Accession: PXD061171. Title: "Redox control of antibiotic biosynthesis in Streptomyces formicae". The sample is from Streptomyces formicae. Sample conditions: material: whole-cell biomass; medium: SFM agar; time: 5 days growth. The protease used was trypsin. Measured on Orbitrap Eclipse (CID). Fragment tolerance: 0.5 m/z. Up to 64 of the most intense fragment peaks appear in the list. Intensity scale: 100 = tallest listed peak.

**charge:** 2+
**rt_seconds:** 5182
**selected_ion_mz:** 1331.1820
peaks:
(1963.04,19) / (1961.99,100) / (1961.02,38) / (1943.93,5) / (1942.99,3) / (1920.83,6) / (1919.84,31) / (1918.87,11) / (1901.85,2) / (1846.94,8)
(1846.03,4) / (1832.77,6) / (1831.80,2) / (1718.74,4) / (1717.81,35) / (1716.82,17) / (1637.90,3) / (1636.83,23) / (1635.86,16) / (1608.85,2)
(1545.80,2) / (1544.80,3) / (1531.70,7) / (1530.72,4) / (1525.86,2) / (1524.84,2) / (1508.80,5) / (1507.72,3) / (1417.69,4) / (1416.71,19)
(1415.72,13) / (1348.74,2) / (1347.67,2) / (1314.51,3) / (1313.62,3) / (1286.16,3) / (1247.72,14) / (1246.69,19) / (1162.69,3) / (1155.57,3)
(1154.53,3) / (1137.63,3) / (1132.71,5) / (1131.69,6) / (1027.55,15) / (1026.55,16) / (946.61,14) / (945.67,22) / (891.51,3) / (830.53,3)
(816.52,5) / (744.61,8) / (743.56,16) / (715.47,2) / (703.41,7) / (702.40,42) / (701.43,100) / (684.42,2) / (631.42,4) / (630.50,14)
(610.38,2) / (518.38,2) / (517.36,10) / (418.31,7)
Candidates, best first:
  (+304.21)-IVLISDGEDTC(+57.02)QPLDPC(+57.02)VVAR: 99%
Modifications: a TMTpro tag on the N-terminus, carbamidomethylation on C11 and carbamidomethylation on C17 | Chemical formula: C107[13C]7H190N28[15N]2O38S2 | Monoisotopic mass: 2660.3474 Da | Explained intensity: 57% | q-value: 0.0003 | Taxon: Streptomyces formicae | Observed mass: 2660.349 Da
Annotated peaks:
701.43,y6
702.40,y6 isotope
1961.02,b15
945.67,b6
1246.69,b9
1716.82,y15
743.56,b4
1635.86,b12
1026.55,y9
1247.72,b9 isotope
630.50,b3
946.61,b6 isotope
1415.72,y12
1918.87,y17
517.36,b2
744.61,b4 isotope
418.31,b1
1131.69,b8
1132.71,b8 isotope
1943.93,b15-NH3
816.52,y7
1530.72,y13
631.42,b3 isotope
1846.03,b14
1154.53,y10
1507.72,b11
1137.63,y10-NH3
1942.99,b15-H2O
518.38,b2 isotope
1831.80,y16
684.42,y6-NH3
1347.67,b10
1901.85,y17-NH3
715.47,a4